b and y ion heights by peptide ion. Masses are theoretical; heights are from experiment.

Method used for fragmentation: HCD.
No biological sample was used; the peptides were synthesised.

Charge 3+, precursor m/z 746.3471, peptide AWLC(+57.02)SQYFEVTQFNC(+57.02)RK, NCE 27
- 990.459;100 [y15²⁺]
- 933.917;90 [y14²⁺]
- 258.124;87 [b2]
- 853.901;43 [y13²⁺]
- 147.113;16 [y1]
- 953.462;16 [y7]
- 1181.573;13 [y9]
- 371.208;10 [b3]
- 810.385;10 [y12²⁺]
- 577.287;9 [y4]
- 852.414;7 [y6]
- 724.356;7 [y5]
- 1083.498;6 [y16²⁺]
- 1052.531;5 [y8]

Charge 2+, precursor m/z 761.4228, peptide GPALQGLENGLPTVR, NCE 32
- 1055.584;100 [y10]
- 226.119;54 [b3]
- 1183.643;51 [y11]
- 472.288;48 [y4]
- 885.479;36 [y8]
- 756.436;26 [y7]
- 155.081;22 [b2]
- 175.119;19 [y1]
- 998.563;17 [y9]
- 339.203;15 [b4]
- 642.393;12 [y6]
- 1296.727;11 [y12]
- 1367.764;10 [y13]
- 467.261;5 [b5]
- 1050.558;4 [b11]
- 585.372;4 [y5]
- 375.235;3 [y3]
- 766.409;3 [b8]

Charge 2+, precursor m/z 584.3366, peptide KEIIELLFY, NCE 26
- 839.524;100 [b7]
- 329.150;52 [y2]
- 986.592;51 [b8]
- 182.081;44 [y1]
- 726.440;29 [b6]
- 613.356;7 [b5]
- 484.313;6 [b4]
- 420.265;5 [b7²⁺]
- 371.229;4 [b3]
- 442.234;2 [y3]
- 363.723;2 [b6²⁺]
- 493.800;1 [b8²⁺]
- 684.360;1 [y5]
- 555.318;1 [y4]
- 258.145;1 [b2]
- 797.444;1 [y6]

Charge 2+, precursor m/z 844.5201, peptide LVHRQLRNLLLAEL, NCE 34
- 787.978;100 [y13²⁺]
- 778.973;28 [b13²⁺]
- 622.391;14 [b10²⁺]
- 678.933;13 [b11²⁺]
- 714.452;10 [b12²⁺]
- 509.307;8 [b8²⁺]
- 1182.720;7 [y10]
- 350.219;7 [b3]
- 452.285;6 [b7²⁺]
- 506.320;6 [b4]
- 738.444;6 [y12²⁺]
- 565.849;6 [b9²⁺]
- 669.914;4 [y11²⁺]
- 332.182;4 [y3]
- 132.102;3 [y1]
- 747.462;3 [b6]
- 213.160;2 [b2]

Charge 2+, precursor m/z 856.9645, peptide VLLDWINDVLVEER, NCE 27
- 973.495;100 [y8]
- 1086.579;65 [y9]
- 213.160;59 [b2]
- 1387.685;44 [y11]
- 1272.658;36 [y10]
- 433.204;33 [y3]
- 645.357;29 [y5]
- 627.350;29 [b5]
- 441.271;24 [b4]
- 532.273;20 [y4]
- 1500.769;20 [y12]
- 859.452;19 [y7]
- 744.425;16 [y6]
- 740.434;12 [b6]
- 304.162;11 [y2]
- 326.244;10 [b3]
- 750.888;8 [y12²⁺]
- 1068.572;8 [b9]
- 636.833;7 [y10²⁺]
- 969.504;5 [b8]
- 175.119;5 [y1]
- 1181.656;4 [b10]
- 807.430;3 [y13²⁺]
- 854.477;2 [b7]
- 1280.725;2 [b11]
- 694.346;1 [y11²⁺]
- 1409.767;1 [b12]
- 543.793;1 [y9²⁺]
- 1613.853;1 [y13]

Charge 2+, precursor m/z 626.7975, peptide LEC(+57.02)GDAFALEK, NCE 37
- 243.134;100 [b2]
- 147.113;98 [y1]
- 397.208;85 [y7²⁺]
- 460.277;69 [y4]
- 850.430;64 [y8]
- 678.382;59 [y6]
- 389.239;58 [y3]
- 1010.461;49 [y9]
- 276.155;45 [y2]
- 607.345;45 [y5]
- 793.409;26 [y7]
- 575.213;21 [b5]
- 1139.504;11 [y10]
- 403.165;8 [b3]

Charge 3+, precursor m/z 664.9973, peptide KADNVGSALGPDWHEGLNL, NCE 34
- 743.368;100 [b8]
- 132.102;35 [y1]
- 672.331;28 [b7]
- 246.145;25 [y2]
- 856.452;24 [b9]
- 540.759;18 [y9²⁺]
- 817.882;17 [b16²⁺]
- 528.278;17 [b5]
- 682.352;16 [y6]
- 1137.532;16 [y10]
- 868.431;16 [y7]
- 1080.511;15 [y9]
- 585.299;12 [b6]
- 429.209;12 [b4]
- 200.139;12 [b2]
- 913.474;11 [b10]
- 789.371;11 [b15²⁺]
- 932.945;10 [y18²⁺]
- 315.166;9 [b3]
- 931.445;8 [b18²⁺]
- 372.188;8 [b8²⁺]
- 874.424;7 [b17²⁺]
- 336.669;7 [b7²⁺]
- 1125.553;6 [b12]
- 724.849;6 [b14²⁺]
- 293.153;6 [b6²⁺]
- 569.270;6 [y10²⁺]
- 656.320;5 [b13²⁺]
- 983.458;5 [y8]
- 1311.633;2 [b13]

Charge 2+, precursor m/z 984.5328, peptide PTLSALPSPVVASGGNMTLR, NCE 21
- 1385.721;100 [y14]
- 583.345;66 [b6]
- 470.261;18 [b5]
- 1201.636;10 [y12]
- 1498.805;6 [y15]
- 767.430;6 [b8]
- 693.364;6 [y14²⁺]
- 1005.515;5 [y10]
- 906.446;5 [y9]
- 1288.668;4 [y13]
- 1656.874;4 [y17]
- 749.906;4 [y15²⁺]
- 835.409;3 [y8]
- 680.398;3 [b7]
- 399.224;3 [b4]
- 312.192;2 [b3]
- 1062.619;2 [b11]
- 885.483;2 [y18²⁺]
- 1569.842;2 [y16]

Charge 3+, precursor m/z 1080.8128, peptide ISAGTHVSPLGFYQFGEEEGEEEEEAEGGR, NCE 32
- 1191.476;100 [y11]
- 1167.616;65 [b12]
- 289.162;58 [y3]
- 1005.412;53 [y9]
- 1635.625;51 [y15]
- 753.389;50 [b8]
- 489.242;47 [y5]
- 1020.547;45 [b11]
- 666.357;43 [b7]
- 1320.519;42 [y12]
- 876.369;40 [y8]
- 618.284;39 [y6]
- 747.327;35 [y7]
- 1134.455;34 [y10]
- 1449.561;31 [y13]
- 1458.738;25 [b14]
- 418.204;24 [y4]
- 963.526;23 [b10]
- 1330.679;23 [b13]
- 1782.694;20 [y16]
- 567.289;17 [b6]
- 175.119;12 [y1]
- 1578.604;11 [y14]
- 584.311;11 [b12²⁺]
- 729.872;10 [b14²⁺]
- 850.442;9 [b9]
- 510.777;8 [b11²⁺]
- 232.140;7 [y2]
- 1605.806;7 [b15]

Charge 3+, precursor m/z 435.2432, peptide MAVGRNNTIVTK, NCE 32
- 248.160;100 [y2]
- 147.113;91 [y1]
- 586.841;71 [y11²⁺]
- 551.322;59 [y10²⁺]
- 203.085;41 [b2]
- 347.229;34 [y3]
- 501.788;31 [y9²⁺]
- 460.313;4 [y4]
- 844.409;4 [b8]
- 258.142;3 [b5²⁺]
- 302.153;3 [b3]
- 789.446;3 [y7]
- 743.362;2 [b7]
- 515.276;2 [b5]
- 957.493;2 [b9]
- 372.185;2 [b7²⁺]

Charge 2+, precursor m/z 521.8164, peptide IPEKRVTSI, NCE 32
- 465.274;100 [y8²⁺]
- 929.541;23 [y8]
- 832.489;13 [y7]
- 703.446;10 [y6]
- 456.269;5 [b8²⁺]
- 211.144;2 [b2]
- 575.351;2 [y5]
- 219.134;2 [y2]
- 416.748;2 [y7²⁺]
- 132.102;1 [y1]
- 352.227;1 [y6²⁺]
- 911.531;1 [b8]
- 412.753;1 [b7²⁺]
- 340.187;1 [b3]
- 824.499;1 [b7]
- 723.451;1 [b6]
- 624.383;1 [b5]

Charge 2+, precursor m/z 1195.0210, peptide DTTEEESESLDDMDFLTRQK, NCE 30
- 792.473;100 [y6]
- 1038.540;65 [y8]
- 532.320;51 [y4]
- 1153.567;49 [y9]
- 1468.710;49 [y12]
- 1268.594;47 [y10]
- 1381.678;34 [y11]
- 576.215;29 [b5]
- 447.172;28 [b4]
- 645.404;26 [y5]
- 431.272;24 [y3]
- 792.289;17 [b7]
- 1684.785;16 [y14]
- 705.257;16 [b6]
- 1137.508;15 [y19²⁺]
- 217.082;14 [b2]
- 842.896;12 [y14²⁺]
- 318.130;10 [b3]

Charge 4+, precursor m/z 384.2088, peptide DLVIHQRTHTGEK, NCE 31
- 547.279;100 [y9²⁺]
- 365.188;74 [y9³⁺]
- 402.883;46 [y10³⁺]
- 478.749;35 [y8²⁺]
- 435.906;33 [y11³⁺]
- 603.821;29 [y10²⁺]
- 229.118;19 [b2]
- 147.113;17 [y1]
- 434.225;12 [y4]
- 333.177;9 [y3]
- 414.720;6 [y7²⁺]
- 571.283;4 [y5]
- 956.491;4 [y8]
- 828.432;4 [y7]
- 653.355;3 [y11²⁺]
- 473.600;3 [y12³⁺]
- 353.698;3 [b6²⁺]
- 276.155;3 [y2]
- 328.187;1 [b3]
- 217.616;1 [y4²⁺]

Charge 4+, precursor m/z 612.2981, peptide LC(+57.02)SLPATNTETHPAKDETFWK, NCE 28
- 658.318;100 [y17³⁺]
- 274.122;33 [b2]
- 795.383;33 [y13²⁺]
- 852.405;31 [y14²⁺]
- 561.285;26 [y9²⁺]
- 902.929;22 [y15²⁺]
- 474.238;22 [b4]
- 361.154;22 [b3]
- 986.974;20 [y17²⁺]
- 744.859;20 [y12²⁺]
- 147.113;17 [y1]
- 642.328;11 [b6]
- 696.013;10 [y18³⁺]
- 1121.563;9 [y9]
- 778.367;9 [y20³⁺]
- 811.404;8 [b15²⁺]
- 571.291;7 [b5]
- 680.338;7 [y11²⁺]
- 602.288;7 [y15³⁺]
- 938.447;7 [y16²⁺]